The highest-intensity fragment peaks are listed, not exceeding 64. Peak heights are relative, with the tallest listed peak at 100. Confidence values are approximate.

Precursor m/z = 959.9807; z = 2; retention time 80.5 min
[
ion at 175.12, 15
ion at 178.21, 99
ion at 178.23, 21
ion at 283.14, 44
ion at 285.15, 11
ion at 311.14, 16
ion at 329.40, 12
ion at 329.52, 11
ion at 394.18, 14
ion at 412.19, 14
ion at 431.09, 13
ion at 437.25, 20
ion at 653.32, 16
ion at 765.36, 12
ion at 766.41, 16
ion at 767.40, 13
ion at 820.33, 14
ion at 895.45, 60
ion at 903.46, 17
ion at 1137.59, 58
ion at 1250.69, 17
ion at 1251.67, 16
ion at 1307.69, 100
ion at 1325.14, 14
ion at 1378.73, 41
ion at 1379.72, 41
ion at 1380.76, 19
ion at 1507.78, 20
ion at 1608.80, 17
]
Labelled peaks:
175.12: y1
283.14: a2
311.14: b2
394.18: b3-H2O
412.19: b3
437.25: y3
653.32: y5
766.41: y6
895.45: y7
1137.59: y8
1307.69: y10
1378.73: y11
1507.78: y12
Call: YFTEAGLK[+114.0429]ELSEYVR, secure
Modified residues: a diglycine remnant of ubiquitin on K8
Molecular formula: C87H131N21O28
Precursor error: -0.2 ppm
Share of listed intensity explained: 55%
Cleavages seen: 10 of 14
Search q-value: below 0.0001
Organism: Homo sapiens
Observed mass: 1917.947 Da
Residues the ladder does not order: Y1-F2, G6-L7, S11-E12, Y13-V14

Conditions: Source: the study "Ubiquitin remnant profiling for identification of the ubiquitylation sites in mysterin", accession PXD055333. The sample is from Homo sapiens. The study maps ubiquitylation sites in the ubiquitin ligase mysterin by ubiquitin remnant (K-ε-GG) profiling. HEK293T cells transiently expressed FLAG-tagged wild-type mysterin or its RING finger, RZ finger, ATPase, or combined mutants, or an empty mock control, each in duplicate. The sample: strain: HEK293T; material: cells; genotype: mysterin RING finger mutant (H4014N) overexpression; extract: K-ε-GG ubiquitin remnant peptide enrichment. The proteins had been digested by trypsin. Instrument: Orbitrap Fusion Lumos, HCD.